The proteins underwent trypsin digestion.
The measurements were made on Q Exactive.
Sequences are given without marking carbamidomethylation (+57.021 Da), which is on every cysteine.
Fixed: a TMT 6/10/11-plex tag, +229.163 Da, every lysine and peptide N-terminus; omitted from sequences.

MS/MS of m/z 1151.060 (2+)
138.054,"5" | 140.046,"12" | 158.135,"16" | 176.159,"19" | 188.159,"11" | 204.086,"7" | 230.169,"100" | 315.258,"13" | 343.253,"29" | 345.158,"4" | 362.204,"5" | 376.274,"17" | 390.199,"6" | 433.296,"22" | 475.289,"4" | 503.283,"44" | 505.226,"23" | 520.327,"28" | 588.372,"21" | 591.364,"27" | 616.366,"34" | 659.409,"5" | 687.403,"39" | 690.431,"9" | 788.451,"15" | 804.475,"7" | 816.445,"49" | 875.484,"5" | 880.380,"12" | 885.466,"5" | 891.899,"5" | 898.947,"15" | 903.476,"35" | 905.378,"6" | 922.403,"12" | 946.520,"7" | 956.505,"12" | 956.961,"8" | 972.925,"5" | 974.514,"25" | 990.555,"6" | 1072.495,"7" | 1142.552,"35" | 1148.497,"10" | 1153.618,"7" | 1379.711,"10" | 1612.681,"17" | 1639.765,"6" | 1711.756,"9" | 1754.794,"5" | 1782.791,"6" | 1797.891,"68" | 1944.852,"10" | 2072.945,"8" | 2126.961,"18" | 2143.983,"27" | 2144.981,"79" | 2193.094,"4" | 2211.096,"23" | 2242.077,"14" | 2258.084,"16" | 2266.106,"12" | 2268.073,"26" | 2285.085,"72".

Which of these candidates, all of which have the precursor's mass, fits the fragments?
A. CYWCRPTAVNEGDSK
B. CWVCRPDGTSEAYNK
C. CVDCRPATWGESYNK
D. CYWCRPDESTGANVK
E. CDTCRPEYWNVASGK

Candidate E. Matching the b and y ions to the spectrum gives 2 for A, 2 for B, 2 for C, 2 for D and 14 for E.

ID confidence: high, 99%
Identified fragments: 376.274 y1, 433.296 y2, 520.327 y3, 591.364 y4, 690.431 y5, 804.475 y6, 990.555 y7, 1153.618 y8, 1379.711 y10, 898.947 y13^2, 390.199 b1, 505.226 b2, 922.403 b5, 1148.497 b7, 905.378 b5-NH3, 362.204 a1, 1142.552 p-NH3^2, 230.169 whole tag